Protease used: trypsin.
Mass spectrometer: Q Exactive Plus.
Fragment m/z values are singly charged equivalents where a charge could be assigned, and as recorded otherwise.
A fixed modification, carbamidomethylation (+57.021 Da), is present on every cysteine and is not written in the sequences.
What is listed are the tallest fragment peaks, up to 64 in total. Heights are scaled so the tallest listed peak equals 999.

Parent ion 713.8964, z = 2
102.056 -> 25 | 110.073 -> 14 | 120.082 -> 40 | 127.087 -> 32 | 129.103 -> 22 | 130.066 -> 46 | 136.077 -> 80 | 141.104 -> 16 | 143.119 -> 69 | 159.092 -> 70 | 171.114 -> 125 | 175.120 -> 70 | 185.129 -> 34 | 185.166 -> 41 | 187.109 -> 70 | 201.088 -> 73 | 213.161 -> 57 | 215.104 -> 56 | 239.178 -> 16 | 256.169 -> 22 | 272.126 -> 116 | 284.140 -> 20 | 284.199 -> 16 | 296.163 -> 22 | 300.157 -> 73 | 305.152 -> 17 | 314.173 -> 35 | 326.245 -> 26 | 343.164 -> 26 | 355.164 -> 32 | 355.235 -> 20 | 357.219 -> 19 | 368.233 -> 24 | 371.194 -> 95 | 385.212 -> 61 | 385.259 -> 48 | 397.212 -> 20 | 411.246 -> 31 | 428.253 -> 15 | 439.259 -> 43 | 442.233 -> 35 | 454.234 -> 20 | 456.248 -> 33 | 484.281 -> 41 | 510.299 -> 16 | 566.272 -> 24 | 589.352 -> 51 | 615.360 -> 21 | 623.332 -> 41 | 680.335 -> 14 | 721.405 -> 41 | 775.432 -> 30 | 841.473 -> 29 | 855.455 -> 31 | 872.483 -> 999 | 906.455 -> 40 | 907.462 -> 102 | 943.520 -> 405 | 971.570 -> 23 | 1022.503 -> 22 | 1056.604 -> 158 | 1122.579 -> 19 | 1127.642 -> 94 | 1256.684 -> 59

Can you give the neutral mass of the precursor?
From (m/z − 1.00728) × 2 we get 1425.778 Da.

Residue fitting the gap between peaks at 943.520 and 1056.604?
It works out to 113.084, which fits leucine or isoleucine (L/I) (residue mass 113.084).

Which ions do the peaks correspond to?
ion	m/z
y1 +R	175.120
y3 +PL	385.259
y5 +GF	589.352
y6 +W	775.432
y7 +P	872.483
y8 +A	943.520
y9 +L	1056.604
y10 +A	1127.642
y11 +E	1256.684
b2 +VA	171.114
b3 +E	300.157
b4 +A	371.194
b5 +L	484.281
y3-NH3	368.233
y7-NH3	855.455
a2	143.119
int(AL)	185.129
int(AE)	201.088
int(ALA)	256.169
int(AEA)	272.126
int(PW)	284.140
int(EAL-H2O)	296.163
int(EAL)	314.173
int(AEAL)	385.212
E immonium	102.056
F immonium	120.082
W immonium	159.092

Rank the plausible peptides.
VAEALAPWGFPLR
Match confidence: 99%

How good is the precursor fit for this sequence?
Against the calculated m/z of 713.8957, the error is +1.0 ppm.